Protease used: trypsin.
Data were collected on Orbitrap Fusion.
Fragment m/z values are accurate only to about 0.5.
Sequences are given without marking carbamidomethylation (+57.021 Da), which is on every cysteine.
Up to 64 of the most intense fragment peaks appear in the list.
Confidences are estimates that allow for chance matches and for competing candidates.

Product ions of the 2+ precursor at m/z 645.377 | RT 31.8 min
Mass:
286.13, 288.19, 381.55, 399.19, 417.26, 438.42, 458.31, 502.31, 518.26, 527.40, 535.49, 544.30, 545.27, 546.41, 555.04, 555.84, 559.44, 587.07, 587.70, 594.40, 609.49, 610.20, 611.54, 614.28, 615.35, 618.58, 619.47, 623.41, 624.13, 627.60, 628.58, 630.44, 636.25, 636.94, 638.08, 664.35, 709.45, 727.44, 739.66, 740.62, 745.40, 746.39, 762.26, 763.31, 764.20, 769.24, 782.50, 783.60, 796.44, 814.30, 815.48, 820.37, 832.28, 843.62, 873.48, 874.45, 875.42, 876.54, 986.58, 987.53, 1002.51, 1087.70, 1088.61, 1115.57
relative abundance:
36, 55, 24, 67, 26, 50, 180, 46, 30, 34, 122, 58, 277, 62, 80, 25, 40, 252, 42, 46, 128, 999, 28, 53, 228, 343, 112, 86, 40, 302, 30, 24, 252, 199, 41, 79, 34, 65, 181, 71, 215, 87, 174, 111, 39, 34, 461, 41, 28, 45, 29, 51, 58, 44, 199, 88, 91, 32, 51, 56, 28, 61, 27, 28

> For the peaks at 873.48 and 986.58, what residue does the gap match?
The match is leucine or isoleucine (L/I): gap 113.10, residue mass 113.08.

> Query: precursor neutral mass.
1288.739 Da. Working: subtract the proton mass 1.00728 from the m/z, then multiply by 2.

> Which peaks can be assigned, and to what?
288.19 is y2 +LR | 458.31 is y4 +GL | 873.48 is y8 | 986.58 is y9 +L | 544.30 is y10^2+ +T | 417.26 is b4 | 1002.51 is b10 | 1115.57 is b11 +L | 535.49 is y10-18^2+ | 286.13 is b3-18 | 399.19 is b4-18 | 545.27 is b5 or y5 | 745.40 is y7 or b7 | 636.25 is prec-18^2+ | 874.45 is y8 isotope

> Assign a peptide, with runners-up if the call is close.
TTTLQTVSGLLR
ID confidence: near certain

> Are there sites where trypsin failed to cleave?
Missed sites: 0.

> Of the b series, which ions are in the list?
b4, b10 and b11.

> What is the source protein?
ABC transporter ATP-binding protein (B2M23_08760, A0A0U3FYU8), residues 41 to 52 (not unique: other genes encoding it, 1).